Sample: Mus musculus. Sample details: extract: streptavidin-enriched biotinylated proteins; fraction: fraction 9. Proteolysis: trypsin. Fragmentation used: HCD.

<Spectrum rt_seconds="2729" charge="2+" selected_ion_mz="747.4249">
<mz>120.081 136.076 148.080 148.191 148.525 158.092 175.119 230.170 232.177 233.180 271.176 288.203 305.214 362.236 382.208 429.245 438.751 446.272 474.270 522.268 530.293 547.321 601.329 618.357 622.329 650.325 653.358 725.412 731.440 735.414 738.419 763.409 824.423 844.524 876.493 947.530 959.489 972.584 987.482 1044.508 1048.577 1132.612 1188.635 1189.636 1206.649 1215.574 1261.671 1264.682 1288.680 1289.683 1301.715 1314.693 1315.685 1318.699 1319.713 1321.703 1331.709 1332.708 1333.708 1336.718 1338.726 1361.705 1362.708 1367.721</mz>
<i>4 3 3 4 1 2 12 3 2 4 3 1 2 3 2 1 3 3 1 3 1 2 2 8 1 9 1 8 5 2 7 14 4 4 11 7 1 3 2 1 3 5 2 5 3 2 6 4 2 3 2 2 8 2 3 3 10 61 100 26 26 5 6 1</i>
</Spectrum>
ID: [+304.2071]-GC[+57.0215]QLIATGTLR
Posterior probability: 0.99
Runners-up: nothing close
PTMs: a TMTpro tag on the N-terminus and carbamidomethylation on C2
Calculated mass: 1492.8356 Da
Precursor mass error: -0.3 ppm
Bonds covered: 9 of 10
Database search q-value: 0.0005
Protein match: Serine/threonine-protein kinase MRCK beta (Cdc42bpb, Q7TT50)
Protein's organism: Mus musculus
Neutral mass: 1492.835 Da
Residues the ladder does not order: G8-T9
Fragment annotation: 158.092 is y1-NH3; 175.119 is y1; 271.176 is y2-NH3; 288.203 is y2; 305.214 is whole tag; 362.236 is b1; 429.245 is y4-NH3; 446.272 is y4; 522.268 is b2; 530.293 is y5-NH3; 547.321 is y5; 601.329 is y6-NH3; 618.357 is y6; 622.329 is a3; 650.325 is b3; 731.440 is y7; 735.414 is a4; 738.419 is parent-H2O²⁺; 763.409 is b4; 844.524 is y8; 876.493 is b5; 947.530 is b6; 972.584 is y9; 1048.577 is b7; 1132.612 is y10; 1188.635 is b9-H2O; 1206.649 is b9; 1301.715 is b10-H2O